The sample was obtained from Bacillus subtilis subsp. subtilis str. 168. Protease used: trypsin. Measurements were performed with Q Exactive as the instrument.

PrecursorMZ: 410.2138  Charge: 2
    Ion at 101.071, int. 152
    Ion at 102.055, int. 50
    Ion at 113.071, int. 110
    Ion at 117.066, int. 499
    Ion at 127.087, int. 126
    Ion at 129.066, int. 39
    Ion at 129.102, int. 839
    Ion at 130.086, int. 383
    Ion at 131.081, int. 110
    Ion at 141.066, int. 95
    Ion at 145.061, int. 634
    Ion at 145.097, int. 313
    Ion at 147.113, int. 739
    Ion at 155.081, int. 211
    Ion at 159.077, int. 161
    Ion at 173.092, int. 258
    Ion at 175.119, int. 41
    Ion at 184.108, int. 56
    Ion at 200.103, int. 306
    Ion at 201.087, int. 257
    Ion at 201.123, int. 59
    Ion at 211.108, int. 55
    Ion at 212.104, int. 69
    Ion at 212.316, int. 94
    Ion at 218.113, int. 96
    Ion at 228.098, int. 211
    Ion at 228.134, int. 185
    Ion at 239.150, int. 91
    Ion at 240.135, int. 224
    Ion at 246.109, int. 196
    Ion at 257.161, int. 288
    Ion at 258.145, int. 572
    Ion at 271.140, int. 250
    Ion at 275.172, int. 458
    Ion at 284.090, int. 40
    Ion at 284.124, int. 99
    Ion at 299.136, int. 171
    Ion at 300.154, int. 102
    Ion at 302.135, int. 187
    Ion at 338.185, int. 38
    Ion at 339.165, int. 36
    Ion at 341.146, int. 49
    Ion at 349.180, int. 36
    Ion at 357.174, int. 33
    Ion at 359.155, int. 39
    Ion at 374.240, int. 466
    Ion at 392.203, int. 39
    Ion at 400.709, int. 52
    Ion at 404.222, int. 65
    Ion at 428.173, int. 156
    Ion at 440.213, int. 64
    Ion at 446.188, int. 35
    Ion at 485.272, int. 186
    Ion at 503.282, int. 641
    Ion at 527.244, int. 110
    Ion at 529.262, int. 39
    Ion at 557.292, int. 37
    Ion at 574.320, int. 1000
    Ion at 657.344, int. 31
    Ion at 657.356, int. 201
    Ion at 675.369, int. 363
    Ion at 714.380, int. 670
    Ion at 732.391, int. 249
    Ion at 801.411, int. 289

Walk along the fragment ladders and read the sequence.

Charge 2+ and m/z 410.2138 put the neutral mass of the precursor at 818.413 Da.

y series, reading in from the C-terminus, initial value water plus a proton (19.018):
y1 147.113: +128.095 = K
y2 275.172: +128.059 = Q
y3 374.240: +99.068 = V
y4 503.282: +129.042 = E
y5 574.320: +71.038 = A
y6 675.369: +101.049 = T
y7 732.391: +57.022 = G
Difference between MH+ and the last y ion: 87.03 = S

b fragments, read from the N-terminus, starting with one proton (1.007):
b2 145.061: +144.054 = possibly G + S (order not shown)
b3 246.109: +101.048 = T
b5 446.188: +200.079 = possibly A + E, or C + P (order not shown)
From the last b ion to the whole peptide (MH+ - H2O): 355.22 = residues left unassigned

We match the spectrum to SGTAEVQK, calculated mass 818.413 Da.

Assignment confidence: almost certain, 99%
Marked peaks: imm(Q) (101.071), imm(E) (102.055), a(2) (117.066), y(1)-H2O (129.102), y(1)-NH3 (130.086), GT-CO internal (131.081), GT-H2O internal (141.066), b(2) (145.061), TA-CO internal (145.097), y(1) (147.113), TA-H2O internal (155.081), GT internal (159.077), TA internal (173.092), AE internal (201.087), a(3) (218.113), b(3)-H2O (228.098), VQ internal (228.134), b(3) (246.109), y(2)-H2O (257.161), y(2)-NH3 (258.145), y(2) (275.172), TAE-H2O internal (284.124), b(4)-H2O (299.136), AEV internal (300.154), TAE internal (302.135), y(6)++ (338.185), EVQ-H2O internal (339.165), EVQ internal (357.174), GTAE internal (359.155), y(3) (374.240), b(5) (446.188), y(4)-H2O (485.272), y(4) (503.282), b(6)-H2O (527.244), y(5)-NH3 (557.292), y(5) (574.320), y(6)-H2O (657.356), y(6) (675.369), y(7)-H2O (714.380), y(7) (732.391)